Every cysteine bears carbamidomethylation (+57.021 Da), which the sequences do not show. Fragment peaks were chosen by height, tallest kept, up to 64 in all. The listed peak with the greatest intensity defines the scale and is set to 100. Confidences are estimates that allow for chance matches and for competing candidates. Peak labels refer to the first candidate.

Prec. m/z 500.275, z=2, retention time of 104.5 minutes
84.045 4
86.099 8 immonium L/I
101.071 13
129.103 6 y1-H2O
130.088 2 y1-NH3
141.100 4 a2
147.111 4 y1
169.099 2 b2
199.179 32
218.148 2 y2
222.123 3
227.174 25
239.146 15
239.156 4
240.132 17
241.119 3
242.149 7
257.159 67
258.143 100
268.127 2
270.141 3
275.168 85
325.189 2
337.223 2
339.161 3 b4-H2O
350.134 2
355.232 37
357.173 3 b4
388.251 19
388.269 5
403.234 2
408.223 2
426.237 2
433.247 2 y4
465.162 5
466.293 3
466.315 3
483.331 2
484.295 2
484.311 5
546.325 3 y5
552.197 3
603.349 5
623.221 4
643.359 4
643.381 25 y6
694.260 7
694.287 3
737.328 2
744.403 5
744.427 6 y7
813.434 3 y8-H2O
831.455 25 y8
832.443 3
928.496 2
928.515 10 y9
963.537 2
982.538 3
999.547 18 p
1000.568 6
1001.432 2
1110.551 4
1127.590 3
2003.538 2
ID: APSTPLNTAK
Confidence: 99%
Calculated monoisotopic mass: 998.5397 Da | Share of listed intensity explained: 19% | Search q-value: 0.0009 | From protein: Cell division protein FtsA (ftsA, A0AB37UZ20) | Position in protein: 457-466 | Taxon: Helicobacter pylori | Measured neutral mass: 998.535 Da

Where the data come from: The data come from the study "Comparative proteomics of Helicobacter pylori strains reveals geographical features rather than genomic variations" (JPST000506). Conditions of this sample: organism: Helicobacter pylori. The protease used was trypsin.